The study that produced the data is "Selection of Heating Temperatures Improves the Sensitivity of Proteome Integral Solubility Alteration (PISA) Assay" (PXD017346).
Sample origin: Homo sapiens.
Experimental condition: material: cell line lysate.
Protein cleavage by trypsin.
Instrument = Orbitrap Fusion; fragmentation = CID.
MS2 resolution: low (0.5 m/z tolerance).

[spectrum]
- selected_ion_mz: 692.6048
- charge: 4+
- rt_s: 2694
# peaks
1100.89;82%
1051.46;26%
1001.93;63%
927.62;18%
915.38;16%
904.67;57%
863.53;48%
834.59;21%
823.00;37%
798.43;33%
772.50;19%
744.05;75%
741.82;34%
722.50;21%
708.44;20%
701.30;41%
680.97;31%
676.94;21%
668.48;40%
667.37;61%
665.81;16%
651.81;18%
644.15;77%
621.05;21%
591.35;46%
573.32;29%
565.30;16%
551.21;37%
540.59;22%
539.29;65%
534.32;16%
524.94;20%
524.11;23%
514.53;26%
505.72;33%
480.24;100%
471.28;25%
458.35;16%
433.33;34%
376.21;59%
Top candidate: (+229.16)-C(+57.02)PQDQGWNAEITLQMVQYK(+229.16)
Conf.: fairly confident, 90%
Modifications: a TMT 6/10/11-plex tag on the N-terminus, carbamidomethylation on C1 and a TMT 6/10/11-plex tag on K19
Formula: C116[13C]8H193N29[15N]2O36S2
Monoisotopic mass: 2766.3875 Da
Species: Homo sapiens
Neutral mass: 2766.390 Da
Annotation:
b9++	644.15
y2	539.29
b15++	1001.93
y3	667.37
y1	376.21
y10++	741.82
b16++	1051.46
y9++	676.94
b10++	708.44
b6	915.38
b6++	458.35